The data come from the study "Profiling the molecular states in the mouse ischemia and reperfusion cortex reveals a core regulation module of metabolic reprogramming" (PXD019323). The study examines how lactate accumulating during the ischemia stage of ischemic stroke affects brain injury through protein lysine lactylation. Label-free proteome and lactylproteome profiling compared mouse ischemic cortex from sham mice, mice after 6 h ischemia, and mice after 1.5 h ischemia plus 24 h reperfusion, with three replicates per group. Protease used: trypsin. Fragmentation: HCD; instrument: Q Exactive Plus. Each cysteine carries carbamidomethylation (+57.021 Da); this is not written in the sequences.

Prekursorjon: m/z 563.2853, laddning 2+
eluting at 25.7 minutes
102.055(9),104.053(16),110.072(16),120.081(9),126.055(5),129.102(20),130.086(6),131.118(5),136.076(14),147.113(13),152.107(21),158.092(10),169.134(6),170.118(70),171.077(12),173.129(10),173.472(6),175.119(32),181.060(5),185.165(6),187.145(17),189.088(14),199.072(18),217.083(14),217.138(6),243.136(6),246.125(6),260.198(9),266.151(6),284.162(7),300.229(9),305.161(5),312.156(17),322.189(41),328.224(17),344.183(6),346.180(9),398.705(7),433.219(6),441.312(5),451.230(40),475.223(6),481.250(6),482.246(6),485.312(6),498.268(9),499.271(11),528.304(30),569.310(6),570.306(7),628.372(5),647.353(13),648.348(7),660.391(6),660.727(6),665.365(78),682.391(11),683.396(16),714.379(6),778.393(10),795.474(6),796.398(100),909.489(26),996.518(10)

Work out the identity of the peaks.
175.119 = y1; 322.189 = y2; 451.230 = y3; 665.365 = y4; 796.398 = y5; 398.705 = y5^2; 909.489 = y6; 996.518 = y7; 217.083 = b2; 158.092 = y1-NH3; 305.161 = y2-NH3; 433.219 = y3-H2O; 647.353 = y4-H2O; 778.393 = y5-H2O; 199.072 = b2-H2O; 312.156 = b3-H2O; 102.055 = a1; 189.088 = a2; 344.183 = int K[+86.0368]E; 346.180 = int MK[+86.0368]; 475.223 = int MK[+86.0368]E; 104.053 = immonium M; 120.081 = immonium F

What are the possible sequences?
ESIMK[+86.0368]EFR
Probability: 0.90
Lower-ranked matches: none

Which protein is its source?
Eukaryotic initiation factor 4A-III (Eif4a3, Q91VC3), residues 317 to 324; it is shared, with other genes numbering 2.

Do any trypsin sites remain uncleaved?
There are none.